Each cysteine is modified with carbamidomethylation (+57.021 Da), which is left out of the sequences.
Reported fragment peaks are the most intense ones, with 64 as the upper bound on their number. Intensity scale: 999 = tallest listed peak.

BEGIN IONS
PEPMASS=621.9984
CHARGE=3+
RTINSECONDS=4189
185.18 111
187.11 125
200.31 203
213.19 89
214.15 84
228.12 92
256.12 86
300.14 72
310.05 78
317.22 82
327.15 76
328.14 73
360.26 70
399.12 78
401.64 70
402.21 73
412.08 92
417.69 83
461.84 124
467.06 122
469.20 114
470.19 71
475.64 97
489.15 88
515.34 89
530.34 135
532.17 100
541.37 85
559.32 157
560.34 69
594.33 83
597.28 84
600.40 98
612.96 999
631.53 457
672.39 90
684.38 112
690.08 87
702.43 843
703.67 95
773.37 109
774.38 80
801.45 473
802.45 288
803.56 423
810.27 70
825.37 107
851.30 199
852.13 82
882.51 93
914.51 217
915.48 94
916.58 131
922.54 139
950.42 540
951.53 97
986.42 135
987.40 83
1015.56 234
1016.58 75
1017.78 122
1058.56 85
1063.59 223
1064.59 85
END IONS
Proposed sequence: GFRN(+0.98)GNFGVLVATNVAAR (0.85)
Modifications: deamidation on N4
Theoretical neutral mass: 1862.9751 Da
Error: -0.9 ppm
Matched intensity: 46%
Bond coverage: 8 of 17
Species: Mus musculus
Measured neutral mass: 1862.973 Da
Stretches of unproven order: G1-G8, N14-V15, A17-R18
Fragment ions: b2-H2O (187.11), y2-H2O (228.12), y3-NH3 (300.14), y3 (317.22), b9++ (475.64), b5-H2O (515.34), y5 (530.34), b10++ (532.17), y6 (631.53), y7-H2O (684.38), y7 (702.43), y8 (801.45), y8 iso1 (802.45), b16++ (810.27), b8 (851.30), b8 iso1 (852.13), y9 (914.51), y9 iso1 (915.48), b9 (950.42), b9 iso1 (951.53), b10 (1063.59), b10 iso1 (1064.59)

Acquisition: Source species: Mus musculus. Recorded for this sample: material: oncogene-expressing (E1A, HRas G12V) mouse embryonic fibroblasts; genotype: control shRNA (Renilla); medium: DMEM with 10% FBS. Protein cleavage by trypsin. Peptides were fragmented with HCD and the spectra were recorded on Orbitrap Eclipse. Low-resolution MS/MS; allow 0.5 m/z on fragment masses.